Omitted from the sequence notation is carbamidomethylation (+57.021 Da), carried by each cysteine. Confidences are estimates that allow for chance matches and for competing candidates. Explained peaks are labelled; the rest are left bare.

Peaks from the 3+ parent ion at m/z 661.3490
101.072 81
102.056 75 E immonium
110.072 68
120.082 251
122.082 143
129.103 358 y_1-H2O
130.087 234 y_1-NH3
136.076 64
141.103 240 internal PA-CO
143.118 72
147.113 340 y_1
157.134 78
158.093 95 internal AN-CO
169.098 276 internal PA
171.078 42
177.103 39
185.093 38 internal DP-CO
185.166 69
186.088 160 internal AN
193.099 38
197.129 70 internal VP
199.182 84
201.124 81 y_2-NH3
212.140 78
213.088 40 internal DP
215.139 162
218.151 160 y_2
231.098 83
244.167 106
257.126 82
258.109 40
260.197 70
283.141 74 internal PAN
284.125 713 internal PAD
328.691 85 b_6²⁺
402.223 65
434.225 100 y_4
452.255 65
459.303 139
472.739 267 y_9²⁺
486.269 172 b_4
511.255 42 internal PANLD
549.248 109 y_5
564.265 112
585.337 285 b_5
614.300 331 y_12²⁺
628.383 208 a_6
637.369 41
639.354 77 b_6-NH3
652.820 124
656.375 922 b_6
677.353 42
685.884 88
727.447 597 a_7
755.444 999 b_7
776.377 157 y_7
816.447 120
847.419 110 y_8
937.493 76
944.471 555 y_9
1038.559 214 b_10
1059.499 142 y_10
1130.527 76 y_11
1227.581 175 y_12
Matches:
- RTVEVAVPADPANLDSEAK [99%]
Molecular formula: C84H140N24O31 | Protein: Acetyl-CoA carboxylase 2 (ACACB, O00763) | Protein positions: 2102-2120 | Taxon: Homo sapiens | Order taken from the database: R1-E4, N13-L14, S16-E17

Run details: The sample originates from Homo sapiens. Recorded for this sample: method: Q Exactive, LC-MS/MS. The data were collected using HCD fragmentation.